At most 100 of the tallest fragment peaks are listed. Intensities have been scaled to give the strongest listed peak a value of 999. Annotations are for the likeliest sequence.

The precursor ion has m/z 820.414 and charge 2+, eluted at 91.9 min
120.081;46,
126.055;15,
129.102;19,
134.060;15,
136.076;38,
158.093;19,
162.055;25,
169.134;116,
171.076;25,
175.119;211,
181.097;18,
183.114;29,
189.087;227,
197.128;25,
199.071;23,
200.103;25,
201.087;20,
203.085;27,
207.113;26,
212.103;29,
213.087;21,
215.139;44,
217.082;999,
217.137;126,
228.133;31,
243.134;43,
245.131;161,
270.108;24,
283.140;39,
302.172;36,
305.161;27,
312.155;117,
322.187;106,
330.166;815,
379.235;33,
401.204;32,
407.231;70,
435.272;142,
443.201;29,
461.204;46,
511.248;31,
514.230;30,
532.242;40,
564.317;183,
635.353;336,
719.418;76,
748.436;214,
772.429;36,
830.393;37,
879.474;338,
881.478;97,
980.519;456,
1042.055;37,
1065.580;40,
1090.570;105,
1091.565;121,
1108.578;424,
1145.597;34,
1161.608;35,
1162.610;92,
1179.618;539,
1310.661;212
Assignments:
175.119,y1+
322.187,y2+
435.272,y3+
564.317,y4+
635.353,y5+
748.436,y6+
879.474,y7+
980.519,y8+
1108.578,y9+
1179.618,y10+
1310.661,y11+
217.082,b2+
330.166,b3+
461.204,b4+
532.242,b5+
158.093,y1-NH3+
305.161,y2-NH3+
1090.570,y9-H2O+
1091.565,y9-NH3+
1161.608,y10-H2O+
199.071,b2-H2O+
312.155,b3-H2O+
443.201,b4-H2O+
514.230,b5-H2O+
189.087,a2+
302.172,a3+
200.103,AQ internal
201.087,AE internal
203.085,MA internal
215.139,EL-CO internal
217.137,LM-CO internal
243.134,EL internal
245.131,LM internal
120.081,immonium F
Putative peptide: SELMAQTMLAELFR
Reliability: 0.99
Alternative assignments: none in contention
Mods: none; Molecular formula: C71H118N18O22S2; Share of listed intensity explained: 85%; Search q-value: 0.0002; Protein: Uncharacterized HTH-type transcriptional regulator Rv0043c (Rv0043c, P9WMG9); Residues: 198-211; Protein's organism: Mycobacterium tuberculosis

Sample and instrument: The sample under study is from Mycobacterium tuberculosis TBR27. Sample details: material: inner membrane domain fraction; medium: Middlebrook 7H9 with OADC. enzyme=trypsin. The peptides were measured on Q Exactive.